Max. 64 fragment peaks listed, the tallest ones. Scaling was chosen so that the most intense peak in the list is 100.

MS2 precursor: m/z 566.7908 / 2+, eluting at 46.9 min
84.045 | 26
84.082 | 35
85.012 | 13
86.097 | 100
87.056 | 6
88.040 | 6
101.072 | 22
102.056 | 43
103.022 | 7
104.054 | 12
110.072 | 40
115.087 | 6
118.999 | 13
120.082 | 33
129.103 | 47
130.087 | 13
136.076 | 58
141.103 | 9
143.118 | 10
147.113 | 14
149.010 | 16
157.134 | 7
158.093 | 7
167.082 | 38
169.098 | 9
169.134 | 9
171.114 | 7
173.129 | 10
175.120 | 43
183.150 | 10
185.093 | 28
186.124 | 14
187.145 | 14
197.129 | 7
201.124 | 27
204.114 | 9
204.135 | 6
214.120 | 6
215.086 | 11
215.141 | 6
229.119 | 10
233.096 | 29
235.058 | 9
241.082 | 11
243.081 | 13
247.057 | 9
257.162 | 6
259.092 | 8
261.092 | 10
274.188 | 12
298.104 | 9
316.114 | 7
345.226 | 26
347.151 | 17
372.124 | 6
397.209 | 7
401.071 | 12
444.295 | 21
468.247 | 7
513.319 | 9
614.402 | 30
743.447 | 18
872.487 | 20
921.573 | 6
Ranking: {"EMEEGLVAVR": "99%"}
PTMs: none; Formula: C47H81N13O17S; Calculated mass: 1131.5594 Da; Backbone bonds with an ion: 7 of 9; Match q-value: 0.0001; Protein match: Threonine--tRNA ligase (thrS, Q1Q401); Location: 604-613; Stretches of unproven order: E1-M2, G5-L6
Labelled peaks:
84.045 | 26 (imm(E-H2O))
84.082 | 35 (?)
85.012 | 13 (?)
86.097 | 100 (imm(L/I))
87.056 | 6 (?)
88.040 | 6 (?)
101.072 | 22 (?)
102.056 | 43 (a1+)
103.022 | 7 (?)
104.054 | 12 (imm(M))
110.072 | 40 (?)
115.087 | 6 (?)
118.999 | 13 (?)
120.082 | 33 (?)
129.103 | 47 (?)
130.087 | 13 (?)
136.076 | 58 (?)
141.103 | 9 (?)
143.118 | 10 (?)
147.113 | 14 (?)
149.010 | 16 (?)
157.134 | 7 (?)
158.093 | 7 (y1-NH3+)
167.082 | 38 (?)
169.098 | 9 (?)
169.134 | 9 (?)
171.114 | 7 (?)
173.129 | 10 (?)
175.120 | 43 (y1+)
183.150 | 10 (?)
185.093 | 28 (?)
186.124 | 14 (?)
187.145 | 14 (?)
197.129 | 7 (?)
201.124 | 27 (?)
204.114 | 9 (?)
204.135 | 6 (?)
214.120 | 6 (?)
215.086 | 11 (?)
215.141 | 6 (?)
229.119 | 10 (?)
233.096 | 29 (a2+)
235.058 | 9 (?)
241.082 | 11 (?)
243.081 | 13 (b2-H2O+)
247.057 | 9 (?)
257.162 | 6 (y2-NH3+)
259.092 | 8 (?)
261.092 | 10 (b2+)
274.188 | 12 (y2+)
298.104 | 9 (EEG-H2O internal)
316.114 | 7 (EEG internal)
345.226 | 26 (y3+)
347.151 | 17 (?)
372.124 | 6 (b3-H2O+)
397.209 | 7 (?)
401.071 | 12 (?)
444.295 | 21 (y4+)
468.247 | 7 (?)
513.319 | 9 (?)
614.402 | 30 (y6+)
743.447 | 18 (y7+)
872.487 | 20 (y8+)
921.573 | 6 (?)

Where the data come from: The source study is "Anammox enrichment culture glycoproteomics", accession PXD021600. Species listed for the study: Candidatus Kuenenia stuttgartensis and Candidatus Brocadia sapporoensis. Sample details: material: enrichment culture biomass. enzyme=trypsin. MS instrument: Q Exactive | fragmentation: HCD.